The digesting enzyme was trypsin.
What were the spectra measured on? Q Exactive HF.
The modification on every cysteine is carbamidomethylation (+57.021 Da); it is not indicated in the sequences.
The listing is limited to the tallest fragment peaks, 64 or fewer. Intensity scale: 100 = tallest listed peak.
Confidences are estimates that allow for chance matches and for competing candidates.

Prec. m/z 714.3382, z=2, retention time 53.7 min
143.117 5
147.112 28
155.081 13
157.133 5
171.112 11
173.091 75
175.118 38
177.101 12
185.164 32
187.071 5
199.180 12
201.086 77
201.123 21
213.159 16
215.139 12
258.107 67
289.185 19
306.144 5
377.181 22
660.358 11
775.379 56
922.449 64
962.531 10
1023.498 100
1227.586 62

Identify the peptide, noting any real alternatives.
- AEGFTFDELEAAK (confidence 99%)

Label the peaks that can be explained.
147.112 y1, 173.091 a2, 187.071 internal EG, 201.086 b2, 201.123 y2-17, 258.107 b3, 289.185 y3, 306.144 internal GFT, 660.358 y6, 775.379 y7, 922.449 y8, 1023.498 y9, 1227.586 y11

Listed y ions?
y1, y3, y6, y7, y8, y9 and y11.

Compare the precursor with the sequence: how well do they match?
The error is +0.2 ppm, given a calculated m/z of 714.3381.

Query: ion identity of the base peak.
m/z 1023.498 is assigned as y9, that is, the last 9 residues (TFDELEAAK), charge 1+.